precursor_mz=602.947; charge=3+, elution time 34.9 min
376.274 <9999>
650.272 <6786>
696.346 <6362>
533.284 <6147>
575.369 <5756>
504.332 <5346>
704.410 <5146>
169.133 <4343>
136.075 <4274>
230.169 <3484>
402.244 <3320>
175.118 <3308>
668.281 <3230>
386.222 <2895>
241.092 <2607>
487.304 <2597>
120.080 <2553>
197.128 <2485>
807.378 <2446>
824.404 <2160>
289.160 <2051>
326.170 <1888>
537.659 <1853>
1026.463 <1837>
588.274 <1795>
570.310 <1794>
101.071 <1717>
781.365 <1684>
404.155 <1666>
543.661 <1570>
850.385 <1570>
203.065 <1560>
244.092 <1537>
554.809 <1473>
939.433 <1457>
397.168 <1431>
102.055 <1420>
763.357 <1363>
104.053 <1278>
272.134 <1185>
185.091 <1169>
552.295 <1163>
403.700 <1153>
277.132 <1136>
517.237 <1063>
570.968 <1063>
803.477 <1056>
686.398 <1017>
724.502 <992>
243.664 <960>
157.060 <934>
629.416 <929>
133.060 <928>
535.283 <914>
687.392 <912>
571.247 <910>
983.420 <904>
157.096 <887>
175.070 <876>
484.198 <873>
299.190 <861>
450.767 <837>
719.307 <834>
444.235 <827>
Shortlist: {"[TMT6plex]-S[Phospho]SPSLSDQYMLNR": "60%", "[TMT6plex]-SS[Phospho]PSLSDQYMLNR": "35%"}
Same sequence; the site is what is uncertain.
Protein's organism: Danio rerio
Observed mass: 1805.819 Da
Peak labels (top candidate):
| m/z | ion |
|---|---|
| 175.12 | y1 +R |
| 289.16 | y2 +N |
| 402.24 | y3 +L |
| 533.28 | y4 +M |
| 696.35 | y5 +Y |
| 824.40 | y6 +Q |
| 939.43 | y7 +D |
| 1026.46 | y8 +S |
| 397.17 | b1 +[TMT6plex]-S[Phospho] |
| 484.20 | b2 +S |
| 668.28 | b4 +PS |
| 781.37 | b5 +L |
| 983.42 | b7 +SD |
| 272.13 | y2-NH3 |
| 807.38 | y6-NH3 |
| 386.22 | b2-H3PO4 |
| 570.31 | b4-H3PO4 |
| 650.27 | b4-H2O |
| 763.36 | b5-H2O |
| 850.39 | b6-H2O |
| 157.10 | internal SP-CO |
| 175.07 | internal SD-CO |
| 185.09 | internal SP |
| 203.07 | internal SD |
| 244.09 | internal DQ |
| 101.07 | immonium Q |
| 104.05 | immonium M |
| 136.08 | immonium Y |
| 230.17 | whole tag |

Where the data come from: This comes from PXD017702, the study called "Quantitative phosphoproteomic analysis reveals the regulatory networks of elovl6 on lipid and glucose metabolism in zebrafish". Derived from Danio rerio. Sample details: material: liver; extract: IMAC phosphopeptide enrichment; tmt mix: wild type and elovl6 knockout livers. Digested with trypsin. MS2 spectra: HCD, acquired on Q Exactive Plus.